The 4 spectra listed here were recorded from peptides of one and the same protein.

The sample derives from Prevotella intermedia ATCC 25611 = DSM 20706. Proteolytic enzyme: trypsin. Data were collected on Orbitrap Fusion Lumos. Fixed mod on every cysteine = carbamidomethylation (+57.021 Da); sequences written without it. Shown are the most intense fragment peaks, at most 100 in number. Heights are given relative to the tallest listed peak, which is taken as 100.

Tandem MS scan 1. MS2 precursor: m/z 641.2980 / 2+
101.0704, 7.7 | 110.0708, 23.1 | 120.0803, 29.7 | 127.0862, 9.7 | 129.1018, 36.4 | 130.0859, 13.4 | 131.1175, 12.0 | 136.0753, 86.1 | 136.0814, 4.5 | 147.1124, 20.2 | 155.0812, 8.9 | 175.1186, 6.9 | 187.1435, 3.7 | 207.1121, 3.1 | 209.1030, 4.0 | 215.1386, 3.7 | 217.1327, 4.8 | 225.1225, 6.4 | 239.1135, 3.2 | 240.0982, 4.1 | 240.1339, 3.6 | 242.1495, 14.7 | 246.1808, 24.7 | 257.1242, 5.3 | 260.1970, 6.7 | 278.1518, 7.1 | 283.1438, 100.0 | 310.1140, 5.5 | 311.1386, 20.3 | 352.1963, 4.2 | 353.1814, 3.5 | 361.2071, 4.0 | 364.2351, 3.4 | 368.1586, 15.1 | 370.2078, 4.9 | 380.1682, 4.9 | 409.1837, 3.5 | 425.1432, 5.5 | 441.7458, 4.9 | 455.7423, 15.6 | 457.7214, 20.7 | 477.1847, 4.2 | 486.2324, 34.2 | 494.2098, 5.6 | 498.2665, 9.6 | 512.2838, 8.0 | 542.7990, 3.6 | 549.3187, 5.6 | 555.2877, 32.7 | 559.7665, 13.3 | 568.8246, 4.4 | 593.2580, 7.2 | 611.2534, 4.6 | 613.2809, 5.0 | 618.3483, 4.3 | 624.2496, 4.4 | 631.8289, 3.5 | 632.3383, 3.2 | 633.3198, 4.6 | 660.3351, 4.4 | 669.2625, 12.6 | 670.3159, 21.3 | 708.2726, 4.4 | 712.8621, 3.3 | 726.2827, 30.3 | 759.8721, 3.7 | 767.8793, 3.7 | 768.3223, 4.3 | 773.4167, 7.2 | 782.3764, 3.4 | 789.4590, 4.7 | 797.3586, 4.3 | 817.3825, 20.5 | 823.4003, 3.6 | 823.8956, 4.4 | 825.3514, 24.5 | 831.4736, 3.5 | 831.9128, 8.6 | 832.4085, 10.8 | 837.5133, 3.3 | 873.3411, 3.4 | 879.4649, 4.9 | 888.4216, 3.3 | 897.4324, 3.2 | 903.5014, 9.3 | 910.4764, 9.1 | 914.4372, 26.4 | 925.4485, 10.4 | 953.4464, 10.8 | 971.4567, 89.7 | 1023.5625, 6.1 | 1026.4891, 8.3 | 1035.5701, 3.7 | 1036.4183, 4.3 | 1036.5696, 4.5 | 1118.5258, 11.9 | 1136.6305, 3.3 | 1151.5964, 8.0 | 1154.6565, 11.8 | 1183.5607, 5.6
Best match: YFGPFDGHDVK
Est. probability: 0.99
Marked peaks: 147.1124 [y1] | 246.1808 [y2] | 361.2071 [y3] | 498.2665 [y4] | 555.2877 [y5] | 670.3159 [y6] | 817.3825 [y7] | 914.4372 [y8] | 457.7214 [y8 2+] | 971.4567 [y9] | 486.2324 [y9 2+] | 1118.5258 [y10] | 559.7665 [y10 2+] | 311.1386 [b2] | 368.1586 [b3] | 1036.4183 [b9] | 129.1018 [y1-H2O] | 130.0859 [y1-NH3] | 953.4464 [y9-H2O] | 283.1438 [a2] | 127.0862 [int. GP-CO] | 155.0812 [int. GP] | 310.1140 [int. DGH] | 409.1837 [int. GHDV] | 425.1432 [int. DGHD] | 669.2625 [int. PFDGHD] | 110.0708 [immonium H] | 120.0803 [immonium F] | 136.0753 [immonium Y]

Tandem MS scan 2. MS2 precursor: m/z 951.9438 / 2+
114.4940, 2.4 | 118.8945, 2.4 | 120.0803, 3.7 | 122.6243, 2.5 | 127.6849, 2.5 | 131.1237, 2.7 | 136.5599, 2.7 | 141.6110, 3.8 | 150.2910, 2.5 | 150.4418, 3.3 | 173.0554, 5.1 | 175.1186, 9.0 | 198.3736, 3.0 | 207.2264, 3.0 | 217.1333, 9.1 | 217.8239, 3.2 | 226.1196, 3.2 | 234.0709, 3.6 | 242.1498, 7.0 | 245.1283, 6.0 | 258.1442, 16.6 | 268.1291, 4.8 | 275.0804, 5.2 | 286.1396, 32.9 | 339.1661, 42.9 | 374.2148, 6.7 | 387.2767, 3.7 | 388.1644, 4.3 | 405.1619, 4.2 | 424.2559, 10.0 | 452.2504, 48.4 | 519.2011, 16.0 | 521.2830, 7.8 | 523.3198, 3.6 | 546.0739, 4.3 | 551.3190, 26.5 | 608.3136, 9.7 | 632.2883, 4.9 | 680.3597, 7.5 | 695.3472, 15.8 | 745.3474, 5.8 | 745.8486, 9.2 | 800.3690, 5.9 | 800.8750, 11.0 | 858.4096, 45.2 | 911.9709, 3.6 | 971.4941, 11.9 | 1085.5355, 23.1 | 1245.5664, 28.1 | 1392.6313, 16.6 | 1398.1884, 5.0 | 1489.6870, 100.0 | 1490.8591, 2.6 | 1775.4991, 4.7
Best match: DGLQPFCNIYSSFAQR
Est. probability: 0.99
Marked peaks: 175.1186 [y1] | 374.2148 [y3] | 521.2830 [y4] | 608.3136 [y5] | 695.3472 [y6] | 858.4096 [y7] | 971.4941 [y8] | 1085.5355 [y9] | 1245.5664 [y10] | 1392.6313 [y11] | 1489.6870 [y12] | 745.3474 [y12 2+] | 173.0554 [b2] | 286.1396 [b3] | 800.3690 [y13-H2O 2+] | 268.1291 [b3-H2O] | 258.1442 [a3] | 217.1333 [int. PF-CO] | 226.1196 [int. QP] | 242.1498 [int. LQ] | 245.1283 [int. PF] | 275.0804 [int. CN] | 388.1644 [int. CNI] | 405.1619 [int. PFC] | 519.2011 [int. PFCN] | 632.2883 [int. PFCNI] | 120.0803 [immonium F] | 745.8486 [y12 2+ iso1] | 800.8750 [y13-H2O 2+ iso1]

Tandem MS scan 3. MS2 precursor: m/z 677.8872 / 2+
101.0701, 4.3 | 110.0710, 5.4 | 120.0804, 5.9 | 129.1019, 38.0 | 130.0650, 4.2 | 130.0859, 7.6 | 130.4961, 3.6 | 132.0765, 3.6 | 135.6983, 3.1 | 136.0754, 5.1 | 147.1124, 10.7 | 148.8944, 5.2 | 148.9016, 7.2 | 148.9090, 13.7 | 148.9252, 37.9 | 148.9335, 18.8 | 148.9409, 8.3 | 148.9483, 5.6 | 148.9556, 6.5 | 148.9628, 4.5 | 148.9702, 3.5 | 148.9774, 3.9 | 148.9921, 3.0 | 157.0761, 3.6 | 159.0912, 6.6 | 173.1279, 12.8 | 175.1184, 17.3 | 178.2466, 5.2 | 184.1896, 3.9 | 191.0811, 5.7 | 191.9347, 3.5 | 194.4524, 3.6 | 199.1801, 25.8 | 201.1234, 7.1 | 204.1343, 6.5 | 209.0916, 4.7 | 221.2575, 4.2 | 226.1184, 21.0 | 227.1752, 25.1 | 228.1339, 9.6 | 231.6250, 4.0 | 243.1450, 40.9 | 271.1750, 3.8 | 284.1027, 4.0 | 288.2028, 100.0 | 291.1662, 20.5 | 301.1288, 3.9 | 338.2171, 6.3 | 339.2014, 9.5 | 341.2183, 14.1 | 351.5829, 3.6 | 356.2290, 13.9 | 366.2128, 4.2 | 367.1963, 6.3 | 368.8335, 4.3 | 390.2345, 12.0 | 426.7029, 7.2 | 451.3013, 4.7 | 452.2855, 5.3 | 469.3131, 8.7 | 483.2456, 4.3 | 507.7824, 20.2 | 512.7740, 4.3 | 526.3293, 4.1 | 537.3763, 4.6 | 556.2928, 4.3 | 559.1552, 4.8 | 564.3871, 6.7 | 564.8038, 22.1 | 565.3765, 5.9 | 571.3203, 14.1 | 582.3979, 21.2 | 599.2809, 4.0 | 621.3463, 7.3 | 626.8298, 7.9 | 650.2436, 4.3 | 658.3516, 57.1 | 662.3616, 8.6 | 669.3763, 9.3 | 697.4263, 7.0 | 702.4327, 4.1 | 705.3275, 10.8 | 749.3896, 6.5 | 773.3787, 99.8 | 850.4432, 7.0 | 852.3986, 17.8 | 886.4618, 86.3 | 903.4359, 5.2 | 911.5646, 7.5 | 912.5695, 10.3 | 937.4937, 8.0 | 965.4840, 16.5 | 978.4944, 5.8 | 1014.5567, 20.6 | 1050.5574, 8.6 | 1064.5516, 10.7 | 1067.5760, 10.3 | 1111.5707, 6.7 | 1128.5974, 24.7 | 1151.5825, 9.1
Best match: LLNKIDSPADLR
Est. probability: 0.99
Marked peaks: 175.1184 [y1] | 288.2028 [y2] | 571.3203 [y5] | 658.3516 [y6] | 773.3787 [y7] | 886.4618 [y8] | 1014.5567 [y9] | 507.7824 [y9 2+] | 1128.5974 [y10] | 564.8038 [y10 2+] | 621.3463 [y11 2+] | 227.1752 [b2] | 341.2183 [b3] | 469.3131 [b4] | 582.3979 [b5] | 697.4263 [b6] | 1067.5760 [b10] | 271.1750 [y2-NH3] | 1111.5707 [y10-NH3] | 556.2928 [y10-NH3 2+] | 451.3013 [b4-H2O] | 452.2855 [b4-NH3] | 564.3871 [b5-H2O] | 565.3765 [b5-NH3] | 199.1801 [a2] | 669.3763 [precursor-NH3 2+] | 228.1339 [int. LN] | 243.1450 [int. NK] | 356.2290 [int. LNK]

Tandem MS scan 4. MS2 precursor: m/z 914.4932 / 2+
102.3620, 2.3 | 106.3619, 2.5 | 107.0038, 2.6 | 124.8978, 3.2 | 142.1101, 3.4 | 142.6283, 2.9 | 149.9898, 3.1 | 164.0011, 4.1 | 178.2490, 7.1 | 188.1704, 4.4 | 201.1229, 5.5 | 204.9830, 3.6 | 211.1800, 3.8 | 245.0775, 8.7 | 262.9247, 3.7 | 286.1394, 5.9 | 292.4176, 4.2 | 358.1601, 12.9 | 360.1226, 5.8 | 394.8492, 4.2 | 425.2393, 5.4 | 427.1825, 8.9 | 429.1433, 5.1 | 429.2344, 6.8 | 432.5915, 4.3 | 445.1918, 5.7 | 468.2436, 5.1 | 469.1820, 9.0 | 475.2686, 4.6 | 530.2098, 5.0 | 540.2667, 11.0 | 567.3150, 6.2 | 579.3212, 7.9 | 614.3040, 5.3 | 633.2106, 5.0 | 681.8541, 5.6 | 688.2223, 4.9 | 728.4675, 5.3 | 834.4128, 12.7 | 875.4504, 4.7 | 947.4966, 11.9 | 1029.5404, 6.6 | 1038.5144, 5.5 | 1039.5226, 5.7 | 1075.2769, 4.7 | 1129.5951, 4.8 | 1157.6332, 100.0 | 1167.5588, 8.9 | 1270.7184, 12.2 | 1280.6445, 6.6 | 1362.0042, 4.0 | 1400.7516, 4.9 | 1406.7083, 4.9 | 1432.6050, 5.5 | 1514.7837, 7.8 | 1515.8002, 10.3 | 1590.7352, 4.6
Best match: LSIDELPILCEELRK
Est. probability: 0.99
Marked peaks: 834.4128 [y6] | 947.4966 [y7] | 1157.6332 [y9] | 579.3212 [y9 2+] | 1270.7184 [y10] | 1514.7837 [y12] | 201.1229 [b2] | 429.2344 [b4] | 540.2667 [b5-H2O] | 245.0775 [int. DE] | 358.1601 [int. IDE] | 445.1918 [int. SIDE] | 1515.8002 [y12 iso1]

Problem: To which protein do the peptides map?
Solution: 1-deoxy-D-xylulose-5-phosphate synthase (dxs, A0A2A6EHL3).

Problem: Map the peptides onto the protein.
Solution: LLNKIDSPADLR (9-20), LSIDELPILCEELRK (22-36), YFGPFDGHDVK (255-265), DGLQPFCNIYSSFAQR (390-405).

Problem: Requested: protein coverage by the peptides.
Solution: The protein has 645 residues and they cover 54 of them (8%).